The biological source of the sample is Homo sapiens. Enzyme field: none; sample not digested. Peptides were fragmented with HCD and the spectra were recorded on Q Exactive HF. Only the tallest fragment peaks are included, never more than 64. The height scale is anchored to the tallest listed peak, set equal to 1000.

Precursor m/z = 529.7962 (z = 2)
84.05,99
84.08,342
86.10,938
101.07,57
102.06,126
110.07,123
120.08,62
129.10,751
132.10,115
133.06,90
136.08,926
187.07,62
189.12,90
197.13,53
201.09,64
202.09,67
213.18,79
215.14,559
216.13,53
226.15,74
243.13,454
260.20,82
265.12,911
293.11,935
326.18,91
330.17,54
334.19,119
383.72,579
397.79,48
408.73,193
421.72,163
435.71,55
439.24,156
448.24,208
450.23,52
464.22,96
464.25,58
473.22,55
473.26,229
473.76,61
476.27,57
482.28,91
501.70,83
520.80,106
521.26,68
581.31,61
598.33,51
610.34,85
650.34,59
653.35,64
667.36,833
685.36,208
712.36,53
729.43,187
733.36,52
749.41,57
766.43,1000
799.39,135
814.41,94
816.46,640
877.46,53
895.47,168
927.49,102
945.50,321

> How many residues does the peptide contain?
Residues: 9.

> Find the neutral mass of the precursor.
Applying (m/z − 1.00728) × 2 yields 1057.578 Da.

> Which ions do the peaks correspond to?
84.05 immonium E-H2O | 84.08 immonium K-NH3 | 86.10 immonium L/I | 102.06 immonium E | 132.10 y1 | 215.14 a2 | 243.13 b2 | 260.20 y2 | 330.17 b3 | 408.73 y7++ | 464.25 b8++ | 476.27 y4 | 520.80 parent-H2O++ | 598.33 internal-PRSEK | 729.43 y6 | 799.39 b7 | 816.46 y7 | 927.49 b8 | 945.50 y8

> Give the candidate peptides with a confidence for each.
IESPRSEKL
Assignment confidence: very strong, 99%
Competing matches: none in contention
Probably mixed in: YEVGQRHGL [z=2] - 189.12 y2 | 293.11 b2 | 326.18 y3 | 482.28 y4 | 610.34 y5 | 667.36 y6 | 733.36 b6 | 766.43 y7 | 895.47 y8